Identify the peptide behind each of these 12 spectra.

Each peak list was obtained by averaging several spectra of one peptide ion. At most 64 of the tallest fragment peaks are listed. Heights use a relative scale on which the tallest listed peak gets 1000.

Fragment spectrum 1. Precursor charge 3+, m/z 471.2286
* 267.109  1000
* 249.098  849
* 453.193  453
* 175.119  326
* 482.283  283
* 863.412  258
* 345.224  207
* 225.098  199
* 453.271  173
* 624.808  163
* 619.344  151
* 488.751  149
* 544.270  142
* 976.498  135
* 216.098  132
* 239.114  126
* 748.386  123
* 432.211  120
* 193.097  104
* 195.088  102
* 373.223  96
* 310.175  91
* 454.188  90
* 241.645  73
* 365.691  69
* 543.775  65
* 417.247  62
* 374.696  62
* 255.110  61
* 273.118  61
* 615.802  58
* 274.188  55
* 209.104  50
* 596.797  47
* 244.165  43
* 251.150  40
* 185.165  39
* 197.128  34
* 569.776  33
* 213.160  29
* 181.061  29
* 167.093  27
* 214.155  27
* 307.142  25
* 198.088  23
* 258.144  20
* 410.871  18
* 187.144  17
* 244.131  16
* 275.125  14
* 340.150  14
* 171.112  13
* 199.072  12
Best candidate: YGSQIDEHHAVR (0.99)
Chemical formula: C60H90N20O20
Protein match: Aminomethyltransferase (gcvT, P27248)
Fragment matches: 175.119: y1, 482.283: y4, 863.412: y7, 345.224: y3, 624.808: y11^2, 619.344: y5, 488.751: y8^2, 544.270: y9-NH3^2, 976.498: y8, 748.386: y6, 432.211: y7^2, 193.097: a2, 310.175: y5^2, 241.645: y4^2, 365.691: y6-H2O^2, 543.775: y9-H2O^2, 374.696: y6^2, 255.110: internal GSQ-H2O, 273.118: internal GSQ, 615.802: y11-H2O^2, 274.188: y2

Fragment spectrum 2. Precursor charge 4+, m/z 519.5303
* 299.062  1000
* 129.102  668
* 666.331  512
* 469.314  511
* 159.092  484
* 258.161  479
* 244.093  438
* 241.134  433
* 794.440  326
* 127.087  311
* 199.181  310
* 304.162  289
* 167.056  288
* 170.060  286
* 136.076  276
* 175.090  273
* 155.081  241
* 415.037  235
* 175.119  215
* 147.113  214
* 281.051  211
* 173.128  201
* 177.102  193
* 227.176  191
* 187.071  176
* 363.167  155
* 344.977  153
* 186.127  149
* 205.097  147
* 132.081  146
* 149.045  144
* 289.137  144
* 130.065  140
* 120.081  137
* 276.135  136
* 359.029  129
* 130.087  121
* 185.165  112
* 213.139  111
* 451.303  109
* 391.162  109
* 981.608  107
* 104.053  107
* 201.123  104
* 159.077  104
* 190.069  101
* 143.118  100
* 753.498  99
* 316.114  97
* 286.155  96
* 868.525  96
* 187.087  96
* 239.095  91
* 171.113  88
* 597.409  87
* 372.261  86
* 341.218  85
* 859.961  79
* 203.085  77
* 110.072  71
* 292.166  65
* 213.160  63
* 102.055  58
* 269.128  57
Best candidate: WVAMGEEYKLDGVKPPKK (0.99)
Chemical formula: C96H151N23O26S
Protein match: Pyruvate formate-lyase 1-activating enzyme (pflA, P0A9N4)
Fragment matches: 129.102: y1-H2O, 469.314: y4, 159.092: imm(W), 258.161: a2, 794.440: y14^2, 136.076: imm(Y), 147.113: y1, 130.087: y1-NH3, 451.303: y4-H2O, 981.608: y9, 104.053: imm(M), 753.498: y7, 316.114: internal GEE, 286.155: b2, 868.525: y8, 597.409: y5, 372.261: y3, 859.961: y15^2, 102.055: imm(E)

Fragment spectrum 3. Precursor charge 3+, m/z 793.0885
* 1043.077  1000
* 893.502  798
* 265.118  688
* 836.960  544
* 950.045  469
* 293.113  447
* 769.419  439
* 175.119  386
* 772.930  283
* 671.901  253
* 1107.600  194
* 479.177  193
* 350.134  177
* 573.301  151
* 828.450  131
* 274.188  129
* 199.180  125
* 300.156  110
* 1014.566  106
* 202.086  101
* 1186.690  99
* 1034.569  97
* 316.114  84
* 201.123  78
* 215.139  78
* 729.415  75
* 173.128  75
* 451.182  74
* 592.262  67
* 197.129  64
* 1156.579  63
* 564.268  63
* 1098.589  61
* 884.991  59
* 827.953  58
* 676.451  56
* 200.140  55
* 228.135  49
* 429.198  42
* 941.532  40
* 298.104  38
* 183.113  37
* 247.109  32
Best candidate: YEGEIIQSDRPGENILLFKR (0.99)
Chemical formula: C106H169N29O33
Protein match: Lactaldehyde dehydrogenase (aldA, P25553)
Fragment matches: 1043.077: y18^2, 893.502: y15^2, 265.118: a2, 836.960: y14^2, 950.045: y16^2, 293.113: b2, 175.119: y1, 772.930: y13^2, 671.901: y11^2, 1107.600: y19^2, 479.177: b4, 350.134: b3, 828.450: y14-NH3^2, 300.156: internal GEI, 1014.566: y17^2, 1186.690: y10, 1034.569: y18-NH3^2, 316.114: internal EGE, 729.415: y12^2, 451.182: a4, 592.262: b5, 564.268: a5, 1098.589: y19-H2O^2, 884.991: y15-NH3^2, 827.953: y14-H2O^2, 676.451: y5, 200.140: internal NI-CO, 228.135: internal NI, 429.198: internal EGEI, 941.532: y16-NH3^2, 298.104: internal EGE-H2O

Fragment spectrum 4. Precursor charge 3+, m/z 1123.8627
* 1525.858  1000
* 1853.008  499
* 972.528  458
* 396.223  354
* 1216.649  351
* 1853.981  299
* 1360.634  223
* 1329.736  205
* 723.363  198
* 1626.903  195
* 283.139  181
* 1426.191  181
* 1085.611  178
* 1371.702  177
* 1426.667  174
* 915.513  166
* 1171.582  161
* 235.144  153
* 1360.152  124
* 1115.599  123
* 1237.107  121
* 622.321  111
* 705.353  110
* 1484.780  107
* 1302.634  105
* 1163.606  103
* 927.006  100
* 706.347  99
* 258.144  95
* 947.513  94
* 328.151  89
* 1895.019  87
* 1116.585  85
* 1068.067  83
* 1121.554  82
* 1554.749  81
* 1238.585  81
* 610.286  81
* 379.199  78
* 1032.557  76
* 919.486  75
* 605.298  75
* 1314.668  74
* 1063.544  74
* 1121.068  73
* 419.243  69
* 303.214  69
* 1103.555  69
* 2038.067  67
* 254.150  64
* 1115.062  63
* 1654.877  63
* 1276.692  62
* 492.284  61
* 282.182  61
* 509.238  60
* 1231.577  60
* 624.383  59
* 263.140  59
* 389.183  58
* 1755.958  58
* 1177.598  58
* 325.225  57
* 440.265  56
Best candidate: VYSGLMDMMTDNEVEAVIGHEMGHVALGHVK (0.90)
Chemical formula: C144H229N39O46S4
Protein match: Metalloprotease LoiP (loiP, P25894)
Fragment matches: 1360.634: y25^2 13C, 1371.702: y13, 1171.582: y22^2, 235.144: a2, 1360.152: y25^2, 1237.107: y23^2, 1484.780: y14, 1302.634: y24^2, 1121.554: y21^2 13C, 1314.668: y12, 1063.544: y20^2, 1121.068: y21^2, 1654.877: y16, 624.383: y6, 263.140: b2, 389.183: b4-H2O, 1177.598: y11, 440.265: y4

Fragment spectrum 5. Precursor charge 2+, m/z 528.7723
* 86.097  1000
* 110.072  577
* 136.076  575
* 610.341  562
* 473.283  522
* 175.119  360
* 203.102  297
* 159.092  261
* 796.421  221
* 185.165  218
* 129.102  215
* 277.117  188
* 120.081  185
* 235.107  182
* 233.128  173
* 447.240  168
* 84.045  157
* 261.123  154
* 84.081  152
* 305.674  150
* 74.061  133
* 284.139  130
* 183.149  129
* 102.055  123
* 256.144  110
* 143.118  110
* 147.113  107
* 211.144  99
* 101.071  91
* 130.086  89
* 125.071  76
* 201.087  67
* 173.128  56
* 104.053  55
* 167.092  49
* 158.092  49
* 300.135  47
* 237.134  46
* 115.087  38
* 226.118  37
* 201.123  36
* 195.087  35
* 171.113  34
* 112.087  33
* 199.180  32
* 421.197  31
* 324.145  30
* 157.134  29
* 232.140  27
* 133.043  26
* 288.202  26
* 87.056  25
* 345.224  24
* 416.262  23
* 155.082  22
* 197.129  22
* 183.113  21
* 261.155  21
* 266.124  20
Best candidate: YPWHGALGR (0.99)
Chemical formula: C50H69N15O11
Protein match: Iron(3+)-hydroxamate import ATP-binding protein FhuC (fhuC, P07821)
Fragment matches: 86.097: imm(L/I), 110.072: imm(H), 136.076: imm(Y), 610.341: y6, 473.283: y5, 175.119: y1, 159.092: imm(W), 796.421: y7, 233.128: a2, 447.240: y8^2, 261.123: b2, 305.674: y6^2, 284.139: internal PW, 256.144: internal PW-CO, 143.118: internal LG-CO, 167.092: internal HG-CO, 158.092: y1-NH3, 195.087: internal HG, 171.113: internal LG, 112.087: imm(R-NH3), 421.197: internal PWH, 324.145: internal WH, 232.140: y2, 345.224: y3, 416.262: y4, 266.124: internal HGA

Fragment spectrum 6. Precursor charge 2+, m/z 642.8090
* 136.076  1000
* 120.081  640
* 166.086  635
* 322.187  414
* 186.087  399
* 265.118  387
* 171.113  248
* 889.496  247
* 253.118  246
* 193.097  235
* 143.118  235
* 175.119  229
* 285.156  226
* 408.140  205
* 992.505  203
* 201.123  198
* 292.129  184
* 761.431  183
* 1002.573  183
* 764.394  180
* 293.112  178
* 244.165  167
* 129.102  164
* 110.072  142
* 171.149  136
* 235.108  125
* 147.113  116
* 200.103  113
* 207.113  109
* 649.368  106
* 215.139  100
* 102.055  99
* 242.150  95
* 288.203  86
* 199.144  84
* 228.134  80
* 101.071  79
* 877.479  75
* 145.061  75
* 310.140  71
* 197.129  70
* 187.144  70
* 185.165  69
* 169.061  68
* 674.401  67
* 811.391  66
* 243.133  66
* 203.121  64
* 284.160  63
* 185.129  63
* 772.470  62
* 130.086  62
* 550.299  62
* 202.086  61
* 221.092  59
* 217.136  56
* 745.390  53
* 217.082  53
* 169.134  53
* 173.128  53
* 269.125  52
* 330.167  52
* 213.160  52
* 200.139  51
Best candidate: YEDIDVLDFR (0.99)
Chemical formula: C58H85N13O20
Protein match: Inner membrane protein YlaC (ylaC, P0AAS0)
Fragment matches: 136.076: imm(Y), 120.081: imm(F), 322.187: y2, 265.118: a2, 175.119: y1, 408.140: b3, 992.505: y8, 764.394: y6, 293.112: b2, 649.368: y5, 102.055: imm(E), 877.479: y7, 550.299: y4

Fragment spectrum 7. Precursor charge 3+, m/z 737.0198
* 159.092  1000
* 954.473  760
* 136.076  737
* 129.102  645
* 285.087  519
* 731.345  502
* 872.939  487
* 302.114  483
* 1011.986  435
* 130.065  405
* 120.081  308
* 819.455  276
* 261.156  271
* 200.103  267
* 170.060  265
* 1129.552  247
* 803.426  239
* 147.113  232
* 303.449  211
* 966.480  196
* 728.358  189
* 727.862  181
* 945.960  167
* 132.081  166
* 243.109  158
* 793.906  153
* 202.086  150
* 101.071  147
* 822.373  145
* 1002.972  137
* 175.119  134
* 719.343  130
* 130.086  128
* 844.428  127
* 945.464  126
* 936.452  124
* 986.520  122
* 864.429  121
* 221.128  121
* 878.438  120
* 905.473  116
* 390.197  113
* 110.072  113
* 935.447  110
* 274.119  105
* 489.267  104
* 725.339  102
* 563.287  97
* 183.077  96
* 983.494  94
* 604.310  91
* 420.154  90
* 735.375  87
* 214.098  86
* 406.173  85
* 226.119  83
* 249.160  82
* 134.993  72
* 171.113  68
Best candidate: WDYGTSELKYYGEKVENK (0.99)
Chemical formula: C101H145N23O33
Protein match: Colicin I receptor (cirA, P17315)
Fragment matches: 159.092: imm(W), 954.473: y16^2, 136.076: imm(Y), 129.102: y1-H2O, 731.345: parent-NH3^3, 872.939: y15^2, 302.114: b2, 1011.986: y17^2, 261.156: y2, 1129.552: y9, 803.426: y7, 147.113: y1, 966.480: y8, 945.960: y16-NH3^2, 793.906: y13^2, 1002.972: y17-H2O^2, 130.086: y1-NH3, 844.428: y14^2, 945.464: y16-H2O^2, 864.429: y15-NH3^2, 390.197: y3, 274.119: a2, 489.267: y4

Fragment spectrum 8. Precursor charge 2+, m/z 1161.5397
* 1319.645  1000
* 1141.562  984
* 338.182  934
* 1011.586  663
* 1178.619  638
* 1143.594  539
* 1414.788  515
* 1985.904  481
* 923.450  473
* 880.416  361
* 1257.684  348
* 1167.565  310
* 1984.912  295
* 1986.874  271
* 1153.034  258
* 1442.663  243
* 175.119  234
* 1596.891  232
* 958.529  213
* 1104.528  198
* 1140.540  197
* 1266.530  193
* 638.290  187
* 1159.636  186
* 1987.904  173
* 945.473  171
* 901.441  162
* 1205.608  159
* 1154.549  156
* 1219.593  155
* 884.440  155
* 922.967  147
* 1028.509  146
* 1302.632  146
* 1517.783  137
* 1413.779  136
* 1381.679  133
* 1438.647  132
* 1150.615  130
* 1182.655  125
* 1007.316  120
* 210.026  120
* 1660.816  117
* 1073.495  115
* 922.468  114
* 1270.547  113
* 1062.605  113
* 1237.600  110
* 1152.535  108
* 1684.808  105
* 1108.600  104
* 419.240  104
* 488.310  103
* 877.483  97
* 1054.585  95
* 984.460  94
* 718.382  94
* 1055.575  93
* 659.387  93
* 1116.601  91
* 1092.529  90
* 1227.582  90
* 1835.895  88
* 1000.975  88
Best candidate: VYRPSAWAAHGMDIEGQDYR (0.90)
Chemical formula: C102H148N30O31S
Protein match: L-fucose isomerase (fucI, P69922)
Fragment matches: 338.182: y2, 1985.904: b18 13C, 880.416: y7, 1984.912: b18, 1153.034: parent-NH3^2, 1442.663: b13, 175.119: y1, 638.290: y5, 1152.535: parent-H2O^2, 419.240: b3

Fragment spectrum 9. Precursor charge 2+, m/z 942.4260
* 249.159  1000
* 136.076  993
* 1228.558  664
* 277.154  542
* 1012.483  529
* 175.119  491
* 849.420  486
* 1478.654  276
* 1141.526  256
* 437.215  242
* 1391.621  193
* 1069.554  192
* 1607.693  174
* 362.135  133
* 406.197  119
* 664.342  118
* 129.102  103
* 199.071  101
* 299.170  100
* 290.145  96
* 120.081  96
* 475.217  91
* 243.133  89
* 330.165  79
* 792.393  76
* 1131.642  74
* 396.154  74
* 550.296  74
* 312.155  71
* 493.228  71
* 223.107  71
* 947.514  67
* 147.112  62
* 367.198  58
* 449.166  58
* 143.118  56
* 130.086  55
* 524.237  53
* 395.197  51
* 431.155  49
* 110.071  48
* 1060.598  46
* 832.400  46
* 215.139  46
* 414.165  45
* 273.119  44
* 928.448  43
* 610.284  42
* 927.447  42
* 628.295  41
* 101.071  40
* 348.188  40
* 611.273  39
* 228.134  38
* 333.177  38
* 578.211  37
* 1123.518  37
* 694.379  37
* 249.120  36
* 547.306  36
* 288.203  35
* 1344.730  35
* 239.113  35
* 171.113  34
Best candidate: YLESYSEYGQNIFDR (0.99)
Chemical formula: C85H118N20O29
Protein match: Serine/threonine kinase YeaG (yeaG, P0ACY3)
Fragment matches: 249.159: a2, 136.076: imm(Y), 1228.558: y10, 277.154: b2, 1012.483: y8, 175.119: y1, 849.420: y7, 1478.654: y12, 1141.526: y9, 437.215: y3, 1391.621: y11, 1607.693: y13, 406.197: b3, 664.342: y5, 290.145: y2, 120.081: imm(F), 475.217: b4-H2O, 243.133: internal LE, 330.165: internal LES, 792.393: y6, 550.296: y4, 312.155: internal LES-H2O, 493.228: b4, 832.400: y7-NH3, 215.139: internal LE-CO, 273.119: y2-NH3, 101.071: imm(Q), 228.134: internal NI, 1123.518: y9-H2O

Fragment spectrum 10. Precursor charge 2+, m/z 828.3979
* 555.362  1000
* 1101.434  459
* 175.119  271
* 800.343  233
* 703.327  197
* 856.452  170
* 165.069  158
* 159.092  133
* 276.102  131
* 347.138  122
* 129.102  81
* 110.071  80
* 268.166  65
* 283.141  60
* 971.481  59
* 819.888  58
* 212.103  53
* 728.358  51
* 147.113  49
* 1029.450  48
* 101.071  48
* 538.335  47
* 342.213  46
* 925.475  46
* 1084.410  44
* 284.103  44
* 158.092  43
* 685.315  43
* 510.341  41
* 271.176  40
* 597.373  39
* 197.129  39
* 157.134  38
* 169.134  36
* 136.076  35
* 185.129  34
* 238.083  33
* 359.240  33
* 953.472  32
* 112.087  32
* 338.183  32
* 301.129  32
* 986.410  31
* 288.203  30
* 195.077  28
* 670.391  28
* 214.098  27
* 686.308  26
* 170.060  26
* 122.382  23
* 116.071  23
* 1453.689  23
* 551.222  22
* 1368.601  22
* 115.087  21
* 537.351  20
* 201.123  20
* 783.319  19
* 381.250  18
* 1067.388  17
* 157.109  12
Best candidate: WNNNRN[Deamidated]GEDPVAIR (0.99)
Chemical formula: C69H106N24O24
Protein match: Succinate dehydrogenase flavoprotein subunit (sdhA, P0AC41)
Fragment matches: 555.362: y5, 1101.434: b9, 175.119: y1, 800.343: b6, 856.452: y8, 159.092: imm(W), 268.166: internal PVA, 971.481: y9, 819.888: parent-NH3^2, 538.335: y5-NH3, 342.213: y3-NH3, 1084.410: b9-NH3, 284.103: b2-NH3, 158.092: y1-NH3, 685.315: b5, 271.176: y2-NH3, 197.129: internal PV, 157.134: internal AI-CO, 169.134: internal PV-CO, 185.129: internal AI, 359.240: y3, 953.472: y9-H2O, 112.087: imm(R-NH3), 301.129: b2, 986.410: b8, 288.203: y2, 670.391: y6, 686.308: b5 13C, 551.222: b9^2, 1368.601: b12, 783.319: b6-NH3, 381.250: internal PVAI, 157.109: y1-H2O

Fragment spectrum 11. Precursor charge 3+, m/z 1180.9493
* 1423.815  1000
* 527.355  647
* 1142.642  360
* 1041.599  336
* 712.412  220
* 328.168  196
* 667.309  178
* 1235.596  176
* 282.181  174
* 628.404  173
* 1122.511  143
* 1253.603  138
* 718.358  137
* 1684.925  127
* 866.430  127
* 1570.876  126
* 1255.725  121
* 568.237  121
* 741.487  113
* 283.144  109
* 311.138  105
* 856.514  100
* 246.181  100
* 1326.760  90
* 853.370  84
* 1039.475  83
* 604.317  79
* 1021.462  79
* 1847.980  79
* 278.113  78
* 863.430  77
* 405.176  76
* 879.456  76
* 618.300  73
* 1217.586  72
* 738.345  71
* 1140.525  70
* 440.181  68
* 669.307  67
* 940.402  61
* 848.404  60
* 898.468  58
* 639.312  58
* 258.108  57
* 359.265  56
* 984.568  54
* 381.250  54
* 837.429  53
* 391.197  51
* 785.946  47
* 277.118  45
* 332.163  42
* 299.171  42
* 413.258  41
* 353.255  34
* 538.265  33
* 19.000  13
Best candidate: YFEQVADSVTLPVMLYNFPALTGQDLTPALVK (0.99)
Chemical formula: C165H254N36O48S
Protein match: Putative 2-dehydro-3-deoxy-D-gluconate aldolase YagE (yagE, P75682)
Fragment matches: 1423.815: y14, 527.355: y5, 1142.642: y11, 1041.599: y10, 712.412: y14^2, 328.168: internal PVM, 667.309: b5, 1235.596: b11-H2O, 282.181: internal PAL, 628.404: y6, 1122.511: b10-H2O, 1253.603: b11, 718.358: internal PVMLYN, 1684.925: y16, 1570.876: y15, 1255.725: y12, 568.237: b4, 741.487: y7, 283.144: a2, 311.138: b2, 856.514: y8, 246.181: y2, 1326.760: y13, 853.370: b7, 1039.475: b9, 604.317: internal PVMLY, 1021.462: b9-H2O, 1847.980: y17, 278.113: internal YN, 405.176: internal FEQ, 738.345: b6, 1140.525: b10, 440.181: b3, 940.402: b8, 639.312: a5, 258.108: internal EQ, 359.265: y3, 984.568: y9, 381.250: internal PALV, 391.197: internal LYN, 785.946: y15^2, 277.118: internal FE, 299.171: internal QVA, 538.265: internal LYNF

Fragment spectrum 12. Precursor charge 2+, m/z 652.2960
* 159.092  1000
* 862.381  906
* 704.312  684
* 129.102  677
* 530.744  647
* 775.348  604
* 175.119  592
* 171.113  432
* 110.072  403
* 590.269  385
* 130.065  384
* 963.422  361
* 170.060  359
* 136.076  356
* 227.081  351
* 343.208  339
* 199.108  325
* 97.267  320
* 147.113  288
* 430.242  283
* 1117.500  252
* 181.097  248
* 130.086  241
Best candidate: WGPTSANC[Carbamidomethyl]SPAR (0.99)
Chemical formula: C54H82N18O18S
Protein match: Probable malonic semialdehyde reductase RutE (rutE, P75894)
Fragment matches: 159.092: imm(W), 862.381: y8, 704.312: y6, 530.744: y10^2, 775.348: y7, 175.119: y1, 171.113: internal PT-CO, 590.269: y5, 963.422: y9, 343.208: y3, 199.108: internal PT, 430.242: y4, 1117.500: y11, 181.097: internal PT-H2O

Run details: Species: Escherichia coli. MS/MS fragmentation: HCD.